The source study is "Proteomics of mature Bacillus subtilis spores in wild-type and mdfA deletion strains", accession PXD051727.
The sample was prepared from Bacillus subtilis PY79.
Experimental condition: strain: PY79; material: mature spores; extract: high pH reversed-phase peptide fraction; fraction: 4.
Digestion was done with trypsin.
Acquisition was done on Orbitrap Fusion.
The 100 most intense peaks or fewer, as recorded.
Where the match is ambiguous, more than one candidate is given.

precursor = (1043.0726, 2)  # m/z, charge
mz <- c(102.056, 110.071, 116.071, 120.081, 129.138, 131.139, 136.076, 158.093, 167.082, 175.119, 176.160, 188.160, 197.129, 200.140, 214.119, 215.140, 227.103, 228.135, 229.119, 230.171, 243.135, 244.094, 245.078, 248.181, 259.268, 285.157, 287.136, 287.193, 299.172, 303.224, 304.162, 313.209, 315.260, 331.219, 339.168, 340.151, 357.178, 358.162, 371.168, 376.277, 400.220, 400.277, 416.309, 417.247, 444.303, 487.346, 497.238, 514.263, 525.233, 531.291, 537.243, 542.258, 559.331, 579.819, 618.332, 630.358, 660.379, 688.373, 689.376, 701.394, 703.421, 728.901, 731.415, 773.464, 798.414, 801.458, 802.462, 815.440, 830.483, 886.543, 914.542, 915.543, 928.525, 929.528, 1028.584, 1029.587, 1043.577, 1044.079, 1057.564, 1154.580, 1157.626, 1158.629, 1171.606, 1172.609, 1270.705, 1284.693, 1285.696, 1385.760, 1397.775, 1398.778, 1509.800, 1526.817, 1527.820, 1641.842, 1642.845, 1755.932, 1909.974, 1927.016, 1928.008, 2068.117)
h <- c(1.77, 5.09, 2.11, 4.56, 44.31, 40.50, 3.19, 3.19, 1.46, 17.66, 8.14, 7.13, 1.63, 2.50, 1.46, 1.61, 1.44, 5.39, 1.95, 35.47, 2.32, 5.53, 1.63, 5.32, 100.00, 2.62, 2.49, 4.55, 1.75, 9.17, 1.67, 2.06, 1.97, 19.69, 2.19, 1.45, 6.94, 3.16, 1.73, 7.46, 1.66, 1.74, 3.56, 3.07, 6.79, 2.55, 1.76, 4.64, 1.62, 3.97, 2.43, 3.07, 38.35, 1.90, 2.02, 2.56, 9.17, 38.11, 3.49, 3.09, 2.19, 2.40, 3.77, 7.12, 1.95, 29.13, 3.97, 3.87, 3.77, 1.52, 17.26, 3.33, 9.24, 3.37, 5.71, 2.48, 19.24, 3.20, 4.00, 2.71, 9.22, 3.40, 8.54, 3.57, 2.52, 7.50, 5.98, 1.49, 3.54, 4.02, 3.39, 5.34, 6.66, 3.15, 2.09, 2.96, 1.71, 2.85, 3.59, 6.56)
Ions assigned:
175.119 → y1
304.162 → y2
417.247 → y3
531.291 → y4
630.358 → y5
701.394 → y6
815.440 → y7
928.525 → y8
1057.564 → y9
1171.606 → y10
1284.693 → y11
1397.775 → y12
1526.817 → y13
1641.842 → y14
331.219 → b1
444.303 → b2
559.331 → b3
688.373 → b4
801.458 → b5
914.542 → b6
1028.584 → b7
1157.626 → b8
1270.705 → b9
158.093 → y1-NH3
287.136 → y2-NH3
400.220 → y3-NH3
514.263 → y4-NH3
798.414 → y7-NH3
1154.580 → y10-NH3
1509.800 → y13-NH3
303.224 → a1
416.309 → a2
660.379 → a4
773.464 → a5
886.543 → a6
200.140 → int IN-CO
214.119 → int VN
215.140 → int EI-CO
228.135 → int IN
229.119 → int LD
243.135 → int EI
244.094 → int NE
245.078 → int DE
285.157 → int NAV
299.172 → int LNA
339.168 → int INE-H2O
340.151 → int LDE-H2O
357.178 → int INE
358.162 → int LDE
102.056 → imm. E
230.171 → intact tag
129.138 → reporter
131.139 → reporter
689.376 → b4 isotope
802.462 → b5 isotope
915.543 → b6 isotope
929.528 → y8 isotope
1029.587 → b7 isotope
1158.629 → b8 isotope
1172.609 → y10 isotope
1285.696 → y11 isotope
1398.778 → y12 isotope
1527.820 → y13 isotope
1642.845 → y14 isotope
Candidate: [TMT6plex]-TLDEIINELNAVNLER
Confidence in the match: 0.99
Runners-up: nothing close
Elemental formula: C87[13C]4H154N23[15N]O31
Calculated mass: 2084.1316 Da
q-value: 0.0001
From protein: Uncharacterized zinc protease YmxG (ymxG, Q04805)
Order not shown by the fragments: none